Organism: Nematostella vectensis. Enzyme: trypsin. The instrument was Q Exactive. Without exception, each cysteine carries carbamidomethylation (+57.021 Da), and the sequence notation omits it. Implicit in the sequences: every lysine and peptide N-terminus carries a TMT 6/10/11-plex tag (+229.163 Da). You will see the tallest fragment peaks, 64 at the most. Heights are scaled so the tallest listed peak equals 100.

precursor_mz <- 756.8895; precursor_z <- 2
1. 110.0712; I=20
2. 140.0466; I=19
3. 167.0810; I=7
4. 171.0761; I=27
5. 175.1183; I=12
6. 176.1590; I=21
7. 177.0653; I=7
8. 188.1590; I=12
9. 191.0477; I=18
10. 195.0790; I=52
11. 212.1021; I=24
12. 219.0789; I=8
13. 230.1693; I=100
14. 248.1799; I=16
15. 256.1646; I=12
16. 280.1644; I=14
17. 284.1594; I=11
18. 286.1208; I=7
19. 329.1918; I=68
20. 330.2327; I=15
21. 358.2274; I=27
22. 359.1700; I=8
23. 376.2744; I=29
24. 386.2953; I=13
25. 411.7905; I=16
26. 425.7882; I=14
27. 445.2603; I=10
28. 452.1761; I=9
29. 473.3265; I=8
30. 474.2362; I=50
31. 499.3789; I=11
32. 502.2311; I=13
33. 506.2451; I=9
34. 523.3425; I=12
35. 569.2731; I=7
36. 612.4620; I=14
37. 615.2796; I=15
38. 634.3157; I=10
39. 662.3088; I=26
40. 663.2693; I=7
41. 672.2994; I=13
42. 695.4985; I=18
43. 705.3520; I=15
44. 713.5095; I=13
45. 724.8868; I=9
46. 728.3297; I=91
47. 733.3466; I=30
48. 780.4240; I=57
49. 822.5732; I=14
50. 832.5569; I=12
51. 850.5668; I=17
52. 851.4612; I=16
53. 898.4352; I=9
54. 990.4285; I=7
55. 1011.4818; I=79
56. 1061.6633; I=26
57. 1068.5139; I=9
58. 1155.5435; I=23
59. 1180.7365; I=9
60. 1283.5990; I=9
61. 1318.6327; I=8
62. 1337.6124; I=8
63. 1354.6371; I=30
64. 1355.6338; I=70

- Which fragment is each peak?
  376.2744 = y1; 523.3425 = y2; 780.4240 = y4; 851.4612 = y5; 1011.4818 = y6; 506.2451 = y6(2+); 1068.5139 = y7; 1155.5435 = y8; 358.2274 = b1; 445.2603 = b2; 662.3088 = b4; 733.3466 = b5; 990.4285 = b7; 569.2731 = y8-H2O(2+); 330.2327 = a1; 634.3157 = a4; 705.3520 = a5; 230.1693 = cleaved tag

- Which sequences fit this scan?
  QSGCAPCFK
Confidence in the match: 0.99

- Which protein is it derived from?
  Exportin-T (NEMVEDRAFT_v1g241098, A7RW43), residues 715 to 723.

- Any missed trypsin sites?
  Count: 0.

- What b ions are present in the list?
  b1, b2, b4, b5 and b7.

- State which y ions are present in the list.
  y1, y2, y4, y5, y6, y7 and y8.